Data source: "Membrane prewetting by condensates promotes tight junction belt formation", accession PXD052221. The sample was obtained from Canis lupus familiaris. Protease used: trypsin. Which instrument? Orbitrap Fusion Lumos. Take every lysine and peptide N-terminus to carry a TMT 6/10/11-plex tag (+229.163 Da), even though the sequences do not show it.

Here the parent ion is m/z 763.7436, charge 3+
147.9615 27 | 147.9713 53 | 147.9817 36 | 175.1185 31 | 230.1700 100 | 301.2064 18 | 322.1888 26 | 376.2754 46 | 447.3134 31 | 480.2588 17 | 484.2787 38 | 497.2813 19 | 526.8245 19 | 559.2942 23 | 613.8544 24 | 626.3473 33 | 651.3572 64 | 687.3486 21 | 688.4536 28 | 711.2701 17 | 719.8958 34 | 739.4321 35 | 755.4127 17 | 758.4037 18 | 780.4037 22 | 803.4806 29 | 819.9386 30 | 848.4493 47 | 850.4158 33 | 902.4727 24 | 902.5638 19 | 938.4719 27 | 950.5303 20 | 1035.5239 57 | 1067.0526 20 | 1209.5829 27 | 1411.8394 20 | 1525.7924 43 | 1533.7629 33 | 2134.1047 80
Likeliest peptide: AADRLPNLSSPSAEGPPGPAR - 99%
Elemental formula: C95[13C]4H162N29[15N]O32
Monoisotopic mass: 2288.2076 Da
Precursor error: +0.6 ppm
Share of listed intensity explained: 53%
Backbone bonds with an ion: 13 of 20
Measured neutral mass: 2288.209 Da
Residues whose order the peaks leave open: A2-R4, P6-N7, P17-A20
Matched peaks:
mz,ion
175.1185,y1
230.1700,whole tag
301.2064,b1
322.1888,b4++
480.2588,y5-NH3
484.2787,b7++
497.2813,y5
626.3473,b4-NH3
651.3572,y7
719.8958,b12++
739.4321,b5-NH3
755.4127,b13++
780.4037,y8
819.9386,b14++
848.4493,b15++
938.4719,y10
950.5303,b7-NH3
1035.5239,y11
1209.5829,y13
1533.7629,y16